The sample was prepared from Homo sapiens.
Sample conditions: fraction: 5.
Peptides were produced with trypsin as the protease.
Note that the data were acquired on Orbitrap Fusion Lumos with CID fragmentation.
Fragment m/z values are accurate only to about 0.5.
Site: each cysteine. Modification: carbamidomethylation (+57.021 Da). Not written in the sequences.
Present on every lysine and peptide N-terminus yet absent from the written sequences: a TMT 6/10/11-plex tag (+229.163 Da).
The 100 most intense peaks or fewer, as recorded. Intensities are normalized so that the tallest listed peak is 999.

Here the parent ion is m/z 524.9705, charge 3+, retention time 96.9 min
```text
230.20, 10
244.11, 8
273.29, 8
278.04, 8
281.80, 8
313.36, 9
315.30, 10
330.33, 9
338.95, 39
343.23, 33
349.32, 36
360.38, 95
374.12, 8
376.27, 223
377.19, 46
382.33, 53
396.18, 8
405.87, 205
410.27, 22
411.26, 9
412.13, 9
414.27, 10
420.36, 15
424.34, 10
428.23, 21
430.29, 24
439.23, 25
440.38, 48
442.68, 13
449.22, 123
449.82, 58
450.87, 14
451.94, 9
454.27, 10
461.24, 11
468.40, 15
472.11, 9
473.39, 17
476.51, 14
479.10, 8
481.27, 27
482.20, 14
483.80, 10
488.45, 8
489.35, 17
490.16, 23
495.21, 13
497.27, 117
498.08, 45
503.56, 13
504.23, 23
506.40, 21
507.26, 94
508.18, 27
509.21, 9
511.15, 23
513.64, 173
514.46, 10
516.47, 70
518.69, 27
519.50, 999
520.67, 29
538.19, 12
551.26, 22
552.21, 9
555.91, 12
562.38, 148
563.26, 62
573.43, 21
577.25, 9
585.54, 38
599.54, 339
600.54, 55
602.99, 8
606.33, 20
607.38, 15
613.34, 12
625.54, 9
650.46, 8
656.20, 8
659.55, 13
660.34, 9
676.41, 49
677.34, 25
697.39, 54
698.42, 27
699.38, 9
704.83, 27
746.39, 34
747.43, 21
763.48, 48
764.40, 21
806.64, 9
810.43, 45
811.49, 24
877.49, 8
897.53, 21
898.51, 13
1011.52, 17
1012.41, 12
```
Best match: IPPCISNWK
Estimated probability: 0.99
Close rivals: nothing close
Modifications: only the fixed ones
Elemental formula: C67[13C]8H119N15[15N]2O17S
Calculated monoisotopic mass: 1571.8900 Da
Explained intensity: 41%
Cleavages seen: 6 of 8
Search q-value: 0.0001
Taxon: Homo sapiens
Measured neutral mass: 1571.890 Da
Fragment matches: y1 at 376.27, y2 at 562.38, y3 at 676.41, y4 at 763.48, y4++ at 382.33, b1 at 343.23, b4 at 697.39, b4++ at 349.32, b5 at 810.43, b5++ at 405.87, b6 at 897.53, b6++ at 449.22, b7++ at 506.40, b8++ at 599.54, y4-NH3 at 746.39, b7-H2O++ at 497.27, y1 isotope at 377.19, y2 isotope at 563.26, y3 isotope at 677.34, b4 isotope at 698.42, y4-NH3 isotope at 747.43, y4 isotope at 764.40, b5 isotope at 811.49, b6 isotope at 898.51